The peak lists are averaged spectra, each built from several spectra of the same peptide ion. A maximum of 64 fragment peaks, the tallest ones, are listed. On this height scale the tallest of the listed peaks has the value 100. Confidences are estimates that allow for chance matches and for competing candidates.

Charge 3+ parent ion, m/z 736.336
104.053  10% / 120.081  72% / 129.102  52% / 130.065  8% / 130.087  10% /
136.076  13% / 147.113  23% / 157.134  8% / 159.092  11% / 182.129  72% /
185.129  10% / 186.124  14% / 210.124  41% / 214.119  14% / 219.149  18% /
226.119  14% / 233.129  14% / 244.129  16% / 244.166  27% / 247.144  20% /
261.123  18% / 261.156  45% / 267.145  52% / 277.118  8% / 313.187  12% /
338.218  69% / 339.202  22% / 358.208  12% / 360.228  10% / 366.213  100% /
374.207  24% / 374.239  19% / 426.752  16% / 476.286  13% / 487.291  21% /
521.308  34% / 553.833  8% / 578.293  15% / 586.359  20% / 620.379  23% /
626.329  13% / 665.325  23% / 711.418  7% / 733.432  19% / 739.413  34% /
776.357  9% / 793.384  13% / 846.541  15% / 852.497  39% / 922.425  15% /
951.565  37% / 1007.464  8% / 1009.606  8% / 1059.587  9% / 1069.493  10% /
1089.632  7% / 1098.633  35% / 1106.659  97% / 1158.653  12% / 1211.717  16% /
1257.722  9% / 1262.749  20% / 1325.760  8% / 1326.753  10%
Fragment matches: 147.113 -> y1+ +K; 244.166 -> y2+ +P; 358.208 -> y3+ +N; 578.293 -> y5+ +GY; 665.325 -> y6+ +S; 793.384 -> y7+ +Q; 922.425 -> y8+ +E; 1069.493 -> y9+ +F; 247.144 -> b2+ +VF; 360.228 -> b3+ +L; 1007.464 -> b8+; 129.102 -> y1-H2O+; 130.087 -> y1-NH3+; 776.357 -> y7-NH3+; 219.149 -> a2+; 104.053 -> immonium M; 120.081 -> immonium F; 136.076 -> immonium Y; 159.092 -> immonium W
Best match: VFLTC(+57.02)AWEMFEQSGYNPK, 99%
Modifications: carbamidomethylation on C5 | Formula: C101H143N23O29S2 | Calculated mass: 2205.9863 Da | Residues the ladder does not order: V1-F2, T4-E8, G14-Y15

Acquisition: The analysed material came from Escherichia coli. Peptide fragmentation: HCD.